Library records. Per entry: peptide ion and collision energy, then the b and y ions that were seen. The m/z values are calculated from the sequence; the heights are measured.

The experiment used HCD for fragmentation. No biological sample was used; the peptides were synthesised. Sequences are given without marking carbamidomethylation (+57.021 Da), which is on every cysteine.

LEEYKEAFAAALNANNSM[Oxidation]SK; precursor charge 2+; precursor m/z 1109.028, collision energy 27
234.145	10	y2
243.134	40	b2
372.177	70	b3
468.212	20	y4
535.240	40	b4
582.255	20	y5
696.298	20	y6
767.335	30	y7
792.377	60	b6
841.912	30	y16 2+
863.415	70	b7
881.378	60	y8
923.444	30	y17 2+
987.965	20	y18 2+
994.462	50	y9
1010.483	50	b8
1065.499	90	y10
1081.520	50	b9
1136.536	90	y11
1152.557	50	b10
1207.574	100	y12
1223.594	30	b11
1336.678	40	b12
1354.642	70	y13
1425.679	60	y14
1450.721	10	b13
1554.722	50	y15
1682.817	10	y16

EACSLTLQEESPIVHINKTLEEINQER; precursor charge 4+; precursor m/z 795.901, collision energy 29
175.119	33	y1
201.087	11	b2
304.162	7	y2
361.118	22	b3
432.220	7	y3
448.150	11	b4
546.263	33	y4
561.234	7	b5
574.976	7	y14 3+
630.333	4	y10 2+
645.022	22	y16 3+
659.347	33	y5
662.281	4	b6
674.032	19	y17 3+
687.355	15	y11 2+
717.046	4	y18 3+
743.897	15	y12 2+
755.391	4	b20 3+
760.061	11	y19 3+
775.365	4	b7
788.390	41	y6
798.405	7	b21 3+
802.747	19	y20 3+
812.426	63	y13 2+
840.442	15	y21 3+
861.960	37	y14 2+
874.124	15	y22 3+
911.819	4	y23 3+
917.432	48	y7
967.029	100	y16 2+
1010.545	70	y17 2+
1025.517	7	b18 2+
1030.516	33	y8
1075.066	56	y18 2+
1131.564	52	y9
1132.583	22	b20 2+
1139.587	93	y19 2+
1203.617	41	y20 2+
1259.659	11	y10
1260.159	15	y21 2+
1310.682	7	y22 2+
1373.702	22	y11
1486.786	11	y12
1623.845	7	y13

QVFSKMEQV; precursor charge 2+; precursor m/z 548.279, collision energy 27
118.086	21	y1
228.134	47	b2
246.145	11	y2
375.203	7	b3
425.710	6	b7 2+
489.739	11	b8 2+
634.323	13	y5
721.370	40	b6
850.413	14	b7
868.423	100	y7

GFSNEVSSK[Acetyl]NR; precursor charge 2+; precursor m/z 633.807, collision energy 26
175.119	3	y1
205.097	12	b2
289.162	8	y2
292.129	6	b3
406.172	2	b4
459.267	7	y3
488.246	2	y8 2+
531.762	6	y9 2+
535.215	11	b5
546.299	20	y4
633.331	100	y5
721.315	1	b7
732.400	48	y6
861.442	15	y7
975.485	9	y8
1062.517	11	y9

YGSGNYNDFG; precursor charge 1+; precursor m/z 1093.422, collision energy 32
221.092	26	b2
223.108	17	y2
308.124	22	b3
338.135	6	y3
365.146	13	b4
452.178	6	y4
479.188	100	b5
615.241	9	y5
642.252	63	b6
756.295	13	b7
871.322	20	b8

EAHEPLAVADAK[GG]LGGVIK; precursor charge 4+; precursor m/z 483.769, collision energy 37
147.113	41	y1
201.087	2	b2
260.197	35	y2
282.624	5	b5 2+
338.146	46	b3
359.265	5	y3
374.685	2	b7 2+
414.769	8	y7 2+
416.287	14	y4
450.287	15	y8 2+
467.188	68	b4
473.308	93	y5
507.801	4	y9 2+
543.319	9	y10 2+
564.241	34	b5
586.392	100	y6
677.325	32	b6
748.362	52	b7
828.530	22	y7
847.431	7	b8
899.567	19	y8
1014.594	19	y9
1085.631	16	y10
1104.532	2	b11

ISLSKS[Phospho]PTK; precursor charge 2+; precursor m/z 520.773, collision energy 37
147.113	58	y1
201.123	69	b2
248.160	17	y2
345.213	69	y3
348.670	8	b6 2+
364.173	14	y6 2+
401.239	6	b4
420.715	20	y7 2+
464.231	26	y8 2+
512.212	20	y4
640.307	11	y5
696.333	100	b6
727.339	84	y6
840.423	26	y7
927.455	40	y8

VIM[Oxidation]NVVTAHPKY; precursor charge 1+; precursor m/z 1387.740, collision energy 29
310.176	5	y2
360.195	4	b3
407.229	21	y3
474.238	10	b4
544.288	52	y4
573.307	26	b5
615.325	20	y5
672.375	13	b6
716.373	32	y6
773.423	9	b7
815.441	13	y7
844.460	20	b8
914.509	5	y8
981.519	100	b9
1028.552	7	y9
1078.571	3	b10
1175.588	4	y10
1206.666	14	b11